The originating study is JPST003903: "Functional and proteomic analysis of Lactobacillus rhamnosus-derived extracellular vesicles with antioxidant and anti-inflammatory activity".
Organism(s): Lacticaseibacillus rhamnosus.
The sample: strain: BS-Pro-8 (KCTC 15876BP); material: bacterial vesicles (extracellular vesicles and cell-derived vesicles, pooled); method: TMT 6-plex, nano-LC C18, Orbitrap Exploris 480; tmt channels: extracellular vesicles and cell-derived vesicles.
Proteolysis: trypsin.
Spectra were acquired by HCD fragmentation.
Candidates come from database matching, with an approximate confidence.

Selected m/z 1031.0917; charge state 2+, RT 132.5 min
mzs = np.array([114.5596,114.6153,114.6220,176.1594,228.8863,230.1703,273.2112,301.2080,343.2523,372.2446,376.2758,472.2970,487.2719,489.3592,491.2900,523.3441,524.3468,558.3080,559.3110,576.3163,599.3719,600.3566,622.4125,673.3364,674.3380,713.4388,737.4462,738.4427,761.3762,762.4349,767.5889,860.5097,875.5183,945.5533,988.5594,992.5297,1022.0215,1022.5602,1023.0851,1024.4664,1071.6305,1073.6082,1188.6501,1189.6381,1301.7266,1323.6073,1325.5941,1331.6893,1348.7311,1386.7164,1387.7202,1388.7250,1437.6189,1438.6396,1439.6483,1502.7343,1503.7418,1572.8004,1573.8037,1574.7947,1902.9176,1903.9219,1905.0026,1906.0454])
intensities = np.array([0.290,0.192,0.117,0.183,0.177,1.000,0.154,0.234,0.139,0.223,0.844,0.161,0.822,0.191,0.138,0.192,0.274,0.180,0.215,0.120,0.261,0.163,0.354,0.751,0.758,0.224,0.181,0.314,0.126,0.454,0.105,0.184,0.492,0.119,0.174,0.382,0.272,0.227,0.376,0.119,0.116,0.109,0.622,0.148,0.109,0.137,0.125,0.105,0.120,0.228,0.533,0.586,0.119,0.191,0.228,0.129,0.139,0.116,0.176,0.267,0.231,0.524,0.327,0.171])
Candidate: [TMT6plex]-LEQLFQQNNEVIK[TMT6plex] (prob. 0.99)
PTMs: a TMT 6/10/11-plex tag on the N-terminus and a TMT 6/10/11-plex tag on K13 | Elemental formula: C87[13C]8H155N21[15N]2O27 | Calculated monoisotopic mass: 2060.1672 Da | Mass error: +0.8 ppm | Share of listed intensity explained: 25% | Bond coverage: 9 of 12 | Observed mass: 2060.169 Da
Interpreted peaks:
mz,ion
376.28,y_1
489.36,y_2
945.55,y_6
1073.61,y_7
1348.73,y_9
343.25,b_1
472.30,b_2
600.36,b_3
713.44,b_4
860.51,b_5
988.56,b_6
1572.80,b_11
1331.69,y_9-17
1022.56,precursor-17^2
230.17,whole tag
1573.80,b_11 isotope
1574.79,b_11 2nd isotope
Likely co-fragmented peptide: [TMT6plex]-GALQYIPVPSMEATK[TMT6plex] [z=2] - b_4 599.37, b_5 762.43, b_6 875.52, y_7 992.53, b_8 1071.63, y_9 1188.65, y_10 1301.73